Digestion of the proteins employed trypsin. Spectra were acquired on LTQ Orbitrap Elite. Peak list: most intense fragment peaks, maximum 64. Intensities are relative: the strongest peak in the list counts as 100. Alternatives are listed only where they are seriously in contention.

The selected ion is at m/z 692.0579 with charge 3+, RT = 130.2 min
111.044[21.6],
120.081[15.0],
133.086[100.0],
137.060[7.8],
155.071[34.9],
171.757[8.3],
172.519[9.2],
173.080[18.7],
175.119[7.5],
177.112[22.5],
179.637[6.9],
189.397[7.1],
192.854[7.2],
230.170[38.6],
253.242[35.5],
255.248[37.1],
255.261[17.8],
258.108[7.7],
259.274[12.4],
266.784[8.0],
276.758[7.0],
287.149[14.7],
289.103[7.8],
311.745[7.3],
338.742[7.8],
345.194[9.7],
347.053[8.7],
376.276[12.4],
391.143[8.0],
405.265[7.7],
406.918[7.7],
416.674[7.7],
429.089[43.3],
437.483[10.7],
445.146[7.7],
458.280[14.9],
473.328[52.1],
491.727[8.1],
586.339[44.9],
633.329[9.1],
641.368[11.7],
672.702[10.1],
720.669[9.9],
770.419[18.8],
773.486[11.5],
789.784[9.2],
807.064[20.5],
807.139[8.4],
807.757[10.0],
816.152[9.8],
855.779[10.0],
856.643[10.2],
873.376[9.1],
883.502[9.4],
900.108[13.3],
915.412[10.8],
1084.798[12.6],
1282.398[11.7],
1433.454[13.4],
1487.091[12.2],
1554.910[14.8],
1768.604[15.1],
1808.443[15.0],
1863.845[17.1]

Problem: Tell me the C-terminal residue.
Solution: Lysine (K).

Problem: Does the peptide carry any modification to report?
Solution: Yes, the following: a TMT 6/10/11-plex tag on the N-terminus and a TMT 6/10/11-plex tag on K14.

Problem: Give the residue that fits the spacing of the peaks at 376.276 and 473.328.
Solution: The residue matching the gap of 97.052 is proline (P), residue mass 97.053.

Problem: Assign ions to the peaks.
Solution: 376.276 -> y1 +K(tmt), 473.328 -> y2 +P, 345.194 -> b1 +(tmt)-D, 458.280 -> b2 +I, 586.339 -> b3 +Q, 770.419 -> b5 +PS, 883.502 -> b6 +L, 120.081 -> imm(F), 230.170 -> intact tag

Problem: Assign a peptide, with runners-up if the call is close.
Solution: (tmt)-DIQPSLQEFQSVPK(tmt)
Estimated confidence: near certain, 99%

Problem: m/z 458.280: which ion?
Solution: The peak at m/z 458.280 is b2: the first 2 residues (DI), charge 1+.

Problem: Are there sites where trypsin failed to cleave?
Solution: None present.

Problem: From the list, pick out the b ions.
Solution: b1, b2, b3, b5 and b6.

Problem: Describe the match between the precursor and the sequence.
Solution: Using the theoretical m/z of 692.0577, one obtains an error of +0.3 ppm.